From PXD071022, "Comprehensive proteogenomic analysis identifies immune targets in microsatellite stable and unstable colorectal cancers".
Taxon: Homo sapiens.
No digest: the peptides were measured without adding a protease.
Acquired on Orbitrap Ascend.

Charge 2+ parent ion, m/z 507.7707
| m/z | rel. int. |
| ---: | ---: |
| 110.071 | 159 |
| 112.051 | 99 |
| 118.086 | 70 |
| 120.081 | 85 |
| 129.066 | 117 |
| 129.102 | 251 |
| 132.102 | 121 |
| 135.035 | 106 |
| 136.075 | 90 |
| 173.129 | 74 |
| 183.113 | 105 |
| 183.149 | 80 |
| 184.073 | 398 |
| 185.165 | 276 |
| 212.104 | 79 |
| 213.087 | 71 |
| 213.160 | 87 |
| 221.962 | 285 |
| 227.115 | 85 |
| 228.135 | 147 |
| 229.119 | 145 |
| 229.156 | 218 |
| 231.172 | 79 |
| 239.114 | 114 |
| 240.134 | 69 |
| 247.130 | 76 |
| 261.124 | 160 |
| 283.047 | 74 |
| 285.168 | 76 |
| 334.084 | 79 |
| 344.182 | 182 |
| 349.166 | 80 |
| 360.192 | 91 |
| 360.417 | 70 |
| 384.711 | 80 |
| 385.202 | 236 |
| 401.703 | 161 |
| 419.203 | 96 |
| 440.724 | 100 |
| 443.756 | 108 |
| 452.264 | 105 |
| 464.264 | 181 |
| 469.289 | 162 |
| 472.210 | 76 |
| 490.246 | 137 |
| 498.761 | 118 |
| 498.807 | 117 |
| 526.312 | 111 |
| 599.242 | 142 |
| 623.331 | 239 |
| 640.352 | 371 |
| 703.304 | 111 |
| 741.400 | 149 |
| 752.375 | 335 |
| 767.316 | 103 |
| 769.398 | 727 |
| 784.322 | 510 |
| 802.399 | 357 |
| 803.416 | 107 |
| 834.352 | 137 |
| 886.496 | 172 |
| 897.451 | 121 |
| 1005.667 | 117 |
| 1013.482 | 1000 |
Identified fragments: 118.086 = y1 | 285.168 = b2 | 469.289 = b4 | 526.312 = b5 | 640.352 = b6 | 769.398 = b7 | 385.202 = b7 2+ | 897.451 = b8 | 228.135 = y2-H2O | 229.119 = y2-NH3 | 472.210 = y4-NH3 | 452.264 = b4-NH3 | 623.331 = b6-NH3 | 752.375 = b7-NH3 | 741.400 = a7 | 498.761 = parent-H2O 2+
Top hit: QRLAGNEQV, probability 0.99
Molecular formula: C41H71N15O15 | Calculated mass: 1013.5254 Da | Explained intensity: 30% | Cleavages seen: 6 of 8 | Source protein: Ribosomal RNA processing protein 1 homolog A (RRP1, P56182) | Organism: Homo sapiens | Precursor neutral mass: 1013.527 Da | Stretches of unproven order: Q1-R2, L3-A4